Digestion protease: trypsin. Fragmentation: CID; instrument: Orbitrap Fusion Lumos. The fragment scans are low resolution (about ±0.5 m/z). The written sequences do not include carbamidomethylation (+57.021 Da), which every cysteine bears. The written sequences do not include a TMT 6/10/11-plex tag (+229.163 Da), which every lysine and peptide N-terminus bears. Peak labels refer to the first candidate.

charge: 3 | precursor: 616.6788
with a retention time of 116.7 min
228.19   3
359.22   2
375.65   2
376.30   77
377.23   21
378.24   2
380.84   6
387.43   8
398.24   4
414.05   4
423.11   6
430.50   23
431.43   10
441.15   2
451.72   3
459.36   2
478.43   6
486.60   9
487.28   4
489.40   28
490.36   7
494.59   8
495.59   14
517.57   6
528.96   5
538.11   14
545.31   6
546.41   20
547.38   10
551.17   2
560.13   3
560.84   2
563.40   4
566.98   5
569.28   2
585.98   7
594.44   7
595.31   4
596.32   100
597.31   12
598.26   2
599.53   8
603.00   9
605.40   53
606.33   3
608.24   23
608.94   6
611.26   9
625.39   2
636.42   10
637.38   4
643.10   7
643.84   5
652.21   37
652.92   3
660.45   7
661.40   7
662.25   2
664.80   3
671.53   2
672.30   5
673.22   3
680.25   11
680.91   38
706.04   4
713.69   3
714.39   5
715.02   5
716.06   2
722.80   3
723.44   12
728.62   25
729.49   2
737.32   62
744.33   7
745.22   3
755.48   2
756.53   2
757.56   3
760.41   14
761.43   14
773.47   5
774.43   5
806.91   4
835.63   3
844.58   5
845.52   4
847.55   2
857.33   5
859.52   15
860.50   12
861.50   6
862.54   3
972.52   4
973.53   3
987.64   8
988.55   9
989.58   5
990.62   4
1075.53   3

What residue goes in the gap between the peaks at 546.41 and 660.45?
They sit 114.04 apart, and that matches asparagine (N) (residue mass 114.04).

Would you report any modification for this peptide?
Negative.

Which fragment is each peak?
376.30: y1
377.23: y1 13C
489.40: y2
490.36: y2 13C
495.59: y7++
538.11: b7++
546.41: y3
594.44: y9++
652.21: b9++
660.45: y4
661.40: b3
662.25: b3 13C
680.25: b10++
737.32: b11++
756.53: y5-H2O
760.41: b4
859.52: b5
987.64: b6

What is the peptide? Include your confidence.
MWNVVQSNNGIK (very high, 99%)

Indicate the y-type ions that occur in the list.
y1, y2, y3, y4, y7 and y9.

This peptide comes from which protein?
DDB1- and CUL4-associated factor 1 (DCAF1, Q9Y4B6), residues 725 to 736.

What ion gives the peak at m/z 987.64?
Peak m/z 987.64 -> b6: the first 6 residues (MWNVVQ), charge 1+.

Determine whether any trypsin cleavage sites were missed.
Zero.